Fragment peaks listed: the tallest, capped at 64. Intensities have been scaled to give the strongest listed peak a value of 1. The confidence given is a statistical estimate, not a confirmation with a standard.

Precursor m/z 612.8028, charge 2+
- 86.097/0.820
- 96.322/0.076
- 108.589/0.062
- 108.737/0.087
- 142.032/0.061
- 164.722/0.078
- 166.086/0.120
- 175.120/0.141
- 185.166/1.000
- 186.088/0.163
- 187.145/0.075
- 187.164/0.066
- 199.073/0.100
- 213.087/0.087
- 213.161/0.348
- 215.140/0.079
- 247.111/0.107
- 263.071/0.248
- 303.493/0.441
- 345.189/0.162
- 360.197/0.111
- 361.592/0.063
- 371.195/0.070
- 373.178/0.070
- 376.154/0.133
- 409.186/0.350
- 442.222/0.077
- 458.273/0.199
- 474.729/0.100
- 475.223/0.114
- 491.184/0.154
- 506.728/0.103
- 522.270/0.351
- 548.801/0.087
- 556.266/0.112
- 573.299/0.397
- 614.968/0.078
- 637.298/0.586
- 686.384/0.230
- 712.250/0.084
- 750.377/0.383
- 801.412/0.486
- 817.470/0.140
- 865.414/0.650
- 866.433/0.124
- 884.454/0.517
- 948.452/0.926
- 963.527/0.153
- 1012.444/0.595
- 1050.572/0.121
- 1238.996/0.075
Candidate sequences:
1. LVM(ox)DLDISM(ox)R (confidence 99%)
PTMs: oxidation on M3 and oxidation on M9
Calculated mass: 1223.5890 Da
Precursor error: +1.7 ppm
Matched intensity: 74%
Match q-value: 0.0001
Neutral mass: 1223.591 Da
Order taken from the database: S8-M9
Peak annotations: immonium L/I (86.097); y1 (175.120); a2 (185.166); b2 (213.161); internal VM(ox) (247.111); internal M(ox)D (263.071); y3-CH4SO (345.189); b3 (360.197); internal M(ox)DL (376.154); y3 (409.186); y4-CH4SO (458.273); y8-CH4SO^2 (474.729); b4 (475.223); internal M(ox)DLD (491.184); y8^2 (506.728); y4 (522.270); y9^2 (556.266); y5-CH4SO (573.299); y5 (637.298); y6-CH4SO (686.384); y6 (750.377); y7-CH4SO (801.412); y7 (865.414); y8-CH4SO (948.452); y8 (1012.444)

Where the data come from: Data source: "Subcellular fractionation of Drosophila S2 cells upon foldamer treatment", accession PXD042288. The sample derives from Drosophila melanogaster. The sample: material: cultured cells; medium: Schneider's Drosophila medium; time: 48 h. The digestion used trypsin. Fragment spectra were generated by HCD and measured on Q Exactive HF.